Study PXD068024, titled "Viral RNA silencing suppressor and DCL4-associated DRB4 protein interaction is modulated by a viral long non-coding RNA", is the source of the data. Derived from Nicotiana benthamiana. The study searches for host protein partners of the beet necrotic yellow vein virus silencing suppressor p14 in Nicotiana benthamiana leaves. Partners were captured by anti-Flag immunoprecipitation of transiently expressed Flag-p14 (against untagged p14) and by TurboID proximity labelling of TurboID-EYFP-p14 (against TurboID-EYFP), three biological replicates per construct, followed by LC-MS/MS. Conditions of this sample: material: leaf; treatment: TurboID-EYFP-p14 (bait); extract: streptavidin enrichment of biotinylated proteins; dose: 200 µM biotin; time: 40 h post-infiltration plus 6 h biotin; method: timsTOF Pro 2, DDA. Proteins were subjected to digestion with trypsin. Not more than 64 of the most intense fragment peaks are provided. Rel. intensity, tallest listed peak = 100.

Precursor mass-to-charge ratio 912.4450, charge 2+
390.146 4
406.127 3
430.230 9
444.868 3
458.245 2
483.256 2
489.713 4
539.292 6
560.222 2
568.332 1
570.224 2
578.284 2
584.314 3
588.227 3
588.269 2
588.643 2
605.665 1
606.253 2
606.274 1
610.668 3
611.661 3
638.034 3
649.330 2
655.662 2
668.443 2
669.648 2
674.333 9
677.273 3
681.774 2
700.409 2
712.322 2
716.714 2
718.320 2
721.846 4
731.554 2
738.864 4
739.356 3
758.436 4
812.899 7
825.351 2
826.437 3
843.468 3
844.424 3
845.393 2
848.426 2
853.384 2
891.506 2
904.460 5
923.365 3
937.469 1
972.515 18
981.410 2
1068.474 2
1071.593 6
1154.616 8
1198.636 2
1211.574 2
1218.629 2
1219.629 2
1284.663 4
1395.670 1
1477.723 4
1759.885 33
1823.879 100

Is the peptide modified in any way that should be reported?
Yes. On the peptide: oxidation on M6.

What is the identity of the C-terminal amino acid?
K = lysine.

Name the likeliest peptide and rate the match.
1) SLFEEM(+15.99)VESGLRPDAK - 99%

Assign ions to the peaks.
1823.879 (prec), 972.515 (y9), 674.333 (y12 2+), 430.230 (y4), 1154.616 (y11-CH4SO), 1071.593 (y10), 738.864 (y13 2+), 843.468 (y8), 826.437 (y8-NH3), 578.284 (a5), 1219.629 (y11 isotope), 1068.474 (b9), 588.269 (b5-H2O), 981.410 (b8), 1218.629 (y11), 606.274 (b5)

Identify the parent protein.
Pentatricopeptide repeat-containing protein At5g46580, chloroplastic (LOC104234065, A0A1U7XHB9, Nicotiana sylvestris), residues 346 to 361; number of other genes with the same peptide: 2.

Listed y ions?
y4, y8, y9, y10, y11, y12 and y13.

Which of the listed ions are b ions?
b5, b8 and b9.